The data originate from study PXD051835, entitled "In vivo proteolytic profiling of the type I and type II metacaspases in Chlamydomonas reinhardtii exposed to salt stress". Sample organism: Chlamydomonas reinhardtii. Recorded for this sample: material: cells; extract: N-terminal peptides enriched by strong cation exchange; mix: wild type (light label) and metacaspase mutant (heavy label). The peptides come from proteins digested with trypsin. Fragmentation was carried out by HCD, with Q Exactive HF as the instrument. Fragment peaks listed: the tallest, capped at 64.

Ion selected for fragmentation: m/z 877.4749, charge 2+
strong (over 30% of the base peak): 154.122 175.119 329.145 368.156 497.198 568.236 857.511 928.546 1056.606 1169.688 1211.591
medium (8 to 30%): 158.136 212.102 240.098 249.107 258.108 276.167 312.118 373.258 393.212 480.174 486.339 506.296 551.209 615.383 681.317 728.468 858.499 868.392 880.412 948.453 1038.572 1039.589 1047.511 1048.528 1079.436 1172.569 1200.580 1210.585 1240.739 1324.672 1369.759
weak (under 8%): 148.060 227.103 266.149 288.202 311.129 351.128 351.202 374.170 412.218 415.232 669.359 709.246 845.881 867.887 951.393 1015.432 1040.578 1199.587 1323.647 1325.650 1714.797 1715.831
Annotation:
y1 +R 175.12
y2 +K[Butyryl] 373.26
y3 +L 486.34
y4 +E 615.38
y5 +L 728.47
y6 +E 857.51
y7 +A 928.55
y8 +Q 1056.61
y9 +I 1169.69
y11 +EA 1369.76
y8-NH3 1039.59
b2-NH3 240.10
b3-NH3 368.16
b4-NH3 497.20
b5-NH3 568.24
b6-NH3 681.32
b8-NH3 880.41
internal QE 258.11
internal QEA 329.15
Call: QQQEAIQAELELK[Butyryl]R, probability 0.90
Modifications: butyrylation on K13; Calculated mass: 1752.9370 Da; Share of listed intensity explained: 56%; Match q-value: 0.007; From protein: PWI domain-containing protein (CHLRE_16g678050v5, A0A2K3CV89); Observed mass: 1752.935 Da